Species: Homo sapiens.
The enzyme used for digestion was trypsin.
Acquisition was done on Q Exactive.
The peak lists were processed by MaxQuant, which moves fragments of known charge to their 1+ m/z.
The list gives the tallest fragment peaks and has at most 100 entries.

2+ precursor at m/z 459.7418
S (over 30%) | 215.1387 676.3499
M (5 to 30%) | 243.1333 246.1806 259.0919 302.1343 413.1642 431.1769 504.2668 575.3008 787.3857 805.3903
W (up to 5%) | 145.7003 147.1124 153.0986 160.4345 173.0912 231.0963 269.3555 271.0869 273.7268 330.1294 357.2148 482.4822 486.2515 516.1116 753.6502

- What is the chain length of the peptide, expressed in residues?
  Residues: 8.

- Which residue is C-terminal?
  That is lysine (K).

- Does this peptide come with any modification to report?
  Nope.

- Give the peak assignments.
  147.1124 y1, 246.1806 y2, 504.2668 y4, 575.3008 y5, 676.3499 y6, 805.3903 y7, 243.1333 b2, 357.2148 y3-H2O, 486.2515 y4-H2O, 787.3857 y7-H2O, 215.1387 a2, 173.0912 internal-TA, 231.0963 internal-ET, 259.0919 internal-EE, 302.1343 internal-ETA, 330.1294 internal-AEE, 431.1769 internal-ETAE

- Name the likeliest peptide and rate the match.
  LETAEEVK [secure]

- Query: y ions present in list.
  y1, y2, y4, y5, y6 and y7.

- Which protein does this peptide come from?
  Myosin-9 (MYH9, P35579), residues 1380 to 1387.